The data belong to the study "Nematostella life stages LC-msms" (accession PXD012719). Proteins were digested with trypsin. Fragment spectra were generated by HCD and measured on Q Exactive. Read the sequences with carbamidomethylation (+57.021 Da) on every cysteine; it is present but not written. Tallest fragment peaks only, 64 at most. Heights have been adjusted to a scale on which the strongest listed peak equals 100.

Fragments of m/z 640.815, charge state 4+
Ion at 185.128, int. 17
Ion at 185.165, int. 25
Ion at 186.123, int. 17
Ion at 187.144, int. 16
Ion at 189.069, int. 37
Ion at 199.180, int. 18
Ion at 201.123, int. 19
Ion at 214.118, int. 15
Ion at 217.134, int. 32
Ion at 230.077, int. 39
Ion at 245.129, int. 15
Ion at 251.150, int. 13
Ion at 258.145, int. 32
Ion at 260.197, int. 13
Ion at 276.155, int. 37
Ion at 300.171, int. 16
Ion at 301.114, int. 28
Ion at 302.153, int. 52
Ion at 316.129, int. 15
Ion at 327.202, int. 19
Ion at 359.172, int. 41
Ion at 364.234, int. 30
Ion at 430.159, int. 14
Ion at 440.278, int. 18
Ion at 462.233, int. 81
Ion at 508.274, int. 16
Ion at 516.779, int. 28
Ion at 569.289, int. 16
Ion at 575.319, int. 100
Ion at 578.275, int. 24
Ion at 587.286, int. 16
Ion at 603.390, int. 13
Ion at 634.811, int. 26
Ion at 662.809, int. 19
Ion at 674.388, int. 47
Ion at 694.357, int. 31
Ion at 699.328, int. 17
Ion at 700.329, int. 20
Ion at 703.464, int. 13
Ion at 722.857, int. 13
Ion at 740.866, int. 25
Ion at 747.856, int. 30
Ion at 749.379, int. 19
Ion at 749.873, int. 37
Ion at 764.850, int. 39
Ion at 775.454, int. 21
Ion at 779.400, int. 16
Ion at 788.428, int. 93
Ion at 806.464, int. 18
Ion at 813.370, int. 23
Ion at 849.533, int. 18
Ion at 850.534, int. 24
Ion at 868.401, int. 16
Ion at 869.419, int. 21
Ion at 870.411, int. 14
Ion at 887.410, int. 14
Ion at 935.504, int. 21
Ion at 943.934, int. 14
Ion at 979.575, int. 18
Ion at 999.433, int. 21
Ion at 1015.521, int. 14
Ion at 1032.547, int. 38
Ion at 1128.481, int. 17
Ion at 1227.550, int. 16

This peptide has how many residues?
A total of 21 residues.

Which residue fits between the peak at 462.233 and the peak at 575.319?
Subtraction gives 113.086, which matches the residue mass of leucine or isoleucine (L/I) (113.084).

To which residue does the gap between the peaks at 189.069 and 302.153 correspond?
A residue mass of 113.084, that of leucine or isoleucine (L/I), matches the observed gap of 113.084.

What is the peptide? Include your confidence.
MGIVECAKHELMEPFNVLWEK
ID confidence: near certain
Lower-ranked matches: none in contention

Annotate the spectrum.
internal NV-CO (186.123), b2 (189.069), internal NV (214.118), internal LM (245.129), y2-H2O (258.145), y2 (276.155), internal LW (300.171), b3 (302.153), internal WE (316.129), internal NVL (327.202), internal PFN (359.172), y3 (462.233), y8^2 (516.779), y4 (575.319), b10^2 (578.275), b11^2 (634.811), y5 (674.388), y11-H2O^2 (694.357), b12^2 (700.329), b13^2 (764.850), y6 (788.428), b14^2 (813.370), y7 (935.504), b16^2 (943.934), y8-NH3 (1015.521), y8 (1032.547)

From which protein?
Peptidase M24 domain-containing protein (NEMVEDRAFT_v1g171629, A7SKM1), residues 294 to 314.